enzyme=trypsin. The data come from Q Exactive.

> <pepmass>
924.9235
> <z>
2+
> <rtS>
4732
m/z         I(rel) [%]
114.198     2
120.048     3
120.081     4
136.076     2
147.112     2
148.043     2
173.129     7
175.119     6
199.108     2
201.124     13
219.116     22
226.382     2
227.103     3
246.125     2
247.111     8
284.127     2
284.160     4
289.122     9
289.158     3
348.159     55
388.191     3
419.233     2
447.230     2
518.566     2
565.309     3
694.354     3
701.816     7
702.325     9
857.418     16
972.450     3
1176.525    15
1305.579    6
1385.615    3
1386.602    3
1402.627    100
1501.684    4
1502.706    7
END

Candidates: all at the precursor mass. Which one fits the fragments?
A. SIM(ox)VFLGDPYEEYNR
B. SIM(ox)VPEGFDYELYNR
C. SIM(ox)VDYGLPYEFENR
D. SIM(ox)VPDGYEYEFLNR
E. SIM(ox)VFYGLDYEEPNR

B fits best. Count the b and y ions that match: 8 for A, 14 for B, 8 for C, 9 for D and 8 for E.

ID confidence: 99%
Marked peaks: imm(F) 120.081, imm(Y) 136.076, a2 173.129, y1 175.119, int. PE-CO 199.108, b2 201.124, int. M(ox)V-CO 219.116, int. PE 227.103, int. M(ox)V 247.111, b3-CH4SO 284.160, y2 289.158, b3 348.159, a4 419.233, b4 447.230, y4 565.309, y5 694.354, y11++ 701.816, y11++ isotope 702.325, y6 857.418, y7 972.450, y9 1176.525, y10 1305.579, y11-NH3 1385.615, y11 1402.627, y12 1501.684